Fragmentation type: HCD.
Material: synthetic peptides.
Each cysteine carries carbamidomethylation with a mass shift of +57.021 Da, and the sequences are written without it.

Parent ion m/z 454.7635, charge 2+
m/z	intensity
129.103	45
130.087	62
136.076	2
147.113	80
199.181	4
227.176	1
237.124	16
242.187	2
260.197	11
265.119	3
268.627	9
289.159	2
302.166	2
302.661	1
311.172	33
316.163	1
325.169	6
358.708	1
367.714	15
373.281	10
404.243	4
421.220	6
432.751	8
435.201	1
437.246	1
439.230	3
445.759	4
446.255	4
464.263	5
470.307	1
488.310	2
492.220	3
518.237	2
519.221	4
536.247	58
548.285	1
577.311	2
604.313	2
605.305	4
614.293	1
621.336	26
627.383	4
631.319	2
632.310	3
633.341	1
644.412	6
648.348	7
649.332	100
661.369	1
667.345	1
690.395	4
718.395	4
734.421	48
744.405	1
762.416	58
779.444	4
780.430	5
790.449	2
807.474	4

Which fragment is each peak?
147.113,y1
260.197,y2
373.281,y3
488.310,y4
644.412,y5
807.474,y6
404.243,y6++
265.119,b2
421.220,b3
536.247,b4
268.627,b4++
649.332,b5
325.169,b5++
762.416,b6
129.103,y1-H2O
130.087,y1-NH3
242.187,y2-H2O
627.383,y5-NH3
790.449,y6-NH3
518.237,b4-H2O
519.221,b4-NH3
631.319,b5-H2O
632.310,b5-NH3
316.163,b5-H2O++
744.405,b6-H2O
237.124,a2
621.336,a5
734.421,a6
445.759,precursor-H2O++
446.255,precursor-NH3++
199.181,int(LI-CO)
227.176,int(LI)
435.201,int(YRD)
548.285,int(YRDL)
136.076,immonium Y

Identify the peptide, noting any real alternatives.
TYRDLIK, probability 99%

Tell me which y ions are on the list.
y1, y2, y3, y4, y5 and y6.

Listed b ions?
b2, b3, b4, b5 and b6.